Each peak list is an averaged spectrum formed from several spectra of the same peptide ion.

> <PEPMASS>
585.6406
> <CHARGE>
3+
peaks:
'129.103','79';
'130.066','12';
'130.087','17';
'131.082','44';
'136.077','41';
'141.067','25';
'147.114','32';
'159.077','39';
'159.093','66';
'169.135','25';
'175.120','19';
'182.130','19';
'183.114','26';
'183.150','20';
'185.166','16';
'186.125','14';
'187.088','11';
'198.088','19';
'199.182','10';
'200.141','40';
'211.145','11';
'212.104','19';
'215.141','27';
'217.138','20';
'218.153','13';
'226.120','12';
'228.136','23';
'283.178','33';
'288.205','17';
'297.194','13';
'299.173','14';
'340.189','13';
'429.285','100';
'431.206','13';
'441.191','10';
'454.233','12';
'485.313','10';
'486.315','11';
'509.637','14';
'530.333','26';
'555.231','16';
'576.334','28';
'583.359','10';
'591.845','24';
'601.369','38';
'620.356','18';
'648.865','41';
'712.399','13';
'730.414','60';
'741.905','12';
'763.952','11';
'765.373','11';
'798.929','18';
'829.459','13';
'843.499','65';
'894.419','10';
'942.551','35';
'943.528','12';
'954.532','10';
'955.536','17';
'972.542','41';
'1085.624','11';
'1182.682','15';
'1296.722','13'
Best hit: GTGGWGGPLELEATPGKK - 0.99
Modified residues: none; Elemental formula: C78H123N21O25; Calculated monoisotopic mass: 1753.8999 Da; Explained intensity: 65%; Bond coverage: 13 of 17
Ion assignments: 147.114 -> y1, 429.285 -> y4, 530.333 -> y5, 601.369 -> y6, 730.414 -> y7, 843.499 -> y8, 972.542 -> y9, 1085.624 -> y10, 1182.682 -> y11, 591.845 -> y11 2+, 620.356 -> y12 2+, 1296.722 -> y13, 648.865 -> y13 2+, 741.905 -> y14 2+, 798.929 -> y16 2+, 159.077 -> b2, 129.103 -> y1-H2O, 130.087 -> y1-NH3, 583.359 -> y6-H2O, 712.399 -> y7-H2O, 954.532 -> y9-H2O, 141.067 -> b2-H2O, 198.088 -> b3-H2O, 441.191 -> b5-H2O, 555.231 -> b7-H2O, 765.373 -> b9-H2O, 894.419 -> b10-H2O, 131.082 -> a2, 183.150 -> internal PL-CO, 186.125 -> internal GK, 211.145 -> internal PL, 212.104 -> internal GGP, 283.178 -> internal PGK, 340.189 -> internal PLE, 159.093 -> immonium W

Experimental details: Sampled organism(s): Escherichia coli. Which fragmentation method? HCD.